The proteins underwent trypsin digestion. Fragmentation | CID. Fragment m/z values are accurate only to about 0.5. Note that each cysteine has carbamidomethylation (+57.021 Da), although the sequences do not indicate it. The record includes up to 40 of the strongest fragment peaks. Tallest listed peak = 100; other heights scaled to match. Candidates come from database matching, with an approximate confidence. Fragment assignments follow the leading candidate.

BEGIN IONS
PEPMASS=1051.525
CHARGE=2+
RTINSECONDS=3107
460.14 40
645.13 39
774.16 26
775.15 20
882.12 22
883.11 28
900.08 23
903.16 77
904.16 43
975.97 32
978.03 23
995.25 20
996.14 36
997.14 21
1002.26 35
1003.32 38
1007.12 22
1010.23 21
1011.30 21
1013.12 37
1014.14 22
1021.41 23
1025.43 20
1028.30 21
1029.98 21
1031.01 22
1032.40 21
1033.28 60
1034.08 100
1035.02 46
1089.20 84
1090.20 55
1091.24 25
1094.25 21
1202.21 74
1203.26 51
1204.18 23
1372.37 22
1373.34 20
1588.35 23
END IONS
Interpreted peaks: 460.14: y4; 645.13: y7; 774.16: y8; 903.16: y9; 1002.26: y10; 1089.20: y11; 1202.21: y12; 1372.37: y14; 900.08: b9; 1013.12: b10; 882.12: b9-H2O; 883.11: b9-NH3; 995.25: b10-H2O; 904.16: y9 isotope; 1014.14: b10 isotope; 1090.20: y11 isotope; 1203.26: y12 isotope; 1373.34: y14 isotope
Match: TDINANTGILSVEEGGASPTR
Posterior probability: 90%
PTMs: none | Monoisotopic mass: 2101.0287 Da | Share of listed intensity explained: 52% | Precursor neutral mass: 2101.035 Da | Residues whose order the peaks leave open: T1-T7, G8-I9, G15-A17, S18-R21